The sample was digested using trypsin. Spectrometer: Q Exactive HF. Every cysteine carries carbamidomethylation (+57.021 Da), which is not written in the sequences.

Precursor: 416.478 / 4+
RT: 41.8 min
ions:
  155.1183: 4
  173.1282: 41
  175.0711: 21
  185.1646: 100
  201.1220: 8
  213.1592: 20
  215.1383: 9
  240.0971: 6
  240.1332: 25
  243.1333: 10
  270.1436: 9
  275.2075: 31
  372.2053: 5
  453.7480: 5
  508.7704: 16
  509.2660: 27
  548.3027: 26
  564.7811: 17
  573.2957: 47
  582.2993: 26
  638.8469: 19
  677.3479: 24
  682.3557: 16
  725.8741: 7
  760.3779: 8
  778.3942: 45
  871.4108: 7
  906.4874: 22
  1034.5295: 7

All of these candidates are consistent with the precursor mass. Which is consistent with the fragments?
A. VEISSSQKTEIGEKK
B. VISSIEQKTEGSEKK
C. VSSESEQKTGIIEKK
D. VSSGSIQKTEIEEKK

Answer: B, VISSIEQKTEGSEKK. Ion types: b and y; matched: 1 for A, 11 for B, 1 for C and 2 for D.

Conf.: 0.99
Explained peaks: 173.1282 int IS-CO; 175.0711 int SS; 185.1646 a(2); 201.1220 int IS; 213.1592 b(2); 215.1383 int IE-CO; 243.1333 int IE; 275.2075 y(2); 453.7480 y(8) 2+; 508.7704 y(9)-H2O 2+; 509.2660 y(9)-NH3 2+; 548.3027 y(5); 573.2957 y(10)-H2O 2+; 582.2993 y(10) 2+; 638.8469 y(11) 2+; 677.3479 y(6); 682.3557 y(12) 2+; 725.8741 y(13) 2+; 760.3779 y(7)-H2O; 778.3942 y(7); 906.4874 y(8)